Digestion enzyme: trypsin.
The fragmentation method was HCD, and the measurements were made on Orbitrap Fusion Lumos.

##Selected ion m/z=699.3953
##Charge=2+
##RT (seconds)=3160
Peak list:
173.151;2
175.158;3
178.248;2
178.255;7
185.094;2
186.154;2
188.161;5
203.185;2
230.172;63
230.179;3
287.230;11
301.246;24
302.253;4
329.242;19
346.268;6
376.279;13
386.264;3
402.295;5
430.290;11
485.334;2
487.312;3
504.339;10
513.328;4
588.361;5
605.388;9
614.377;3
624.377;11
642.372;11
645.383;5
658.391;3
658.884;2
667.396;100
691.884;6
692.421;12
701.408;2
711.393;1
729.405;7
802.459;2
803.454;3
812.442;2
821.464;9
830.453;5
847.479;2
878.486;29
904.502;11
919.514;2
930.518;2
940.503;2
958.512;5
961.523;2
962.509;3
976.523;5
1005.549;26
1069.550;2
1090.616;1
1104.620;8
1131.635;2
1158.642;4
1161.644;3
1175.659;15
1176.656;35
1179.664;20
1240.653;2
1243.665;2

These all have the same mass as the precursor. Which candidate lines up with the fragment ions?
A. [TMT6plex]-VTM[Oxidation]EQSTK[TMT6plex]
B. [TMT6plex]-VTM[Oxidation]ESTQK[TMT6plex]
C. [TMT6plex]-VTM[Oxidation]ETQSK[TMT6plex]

Answer: B

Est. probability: 99%
Fragment annotation:
230.17 → cleaved tag
301.25 → a1
329.24 → b1
376.28 → y1
402.30 → a2
430.29 → b2
487.31 → y2-NH3
504.34 → y2
513.33 → b3-CH4SO
588.36 → y3-NH3
605.39 → y3
642.37 → b4-CH4SO
667.40 → prec-CH4SO 2+
692.42 → y4
729.41 → b5-CH4SO
803.45 → y5-H2O
821.46 → y5
830.45 → b6-CH4SO
904.50 → y6-CH4SO
958.51 → b7-CH4SO
1005.55 → y7-CH4SO
1069.55 → y7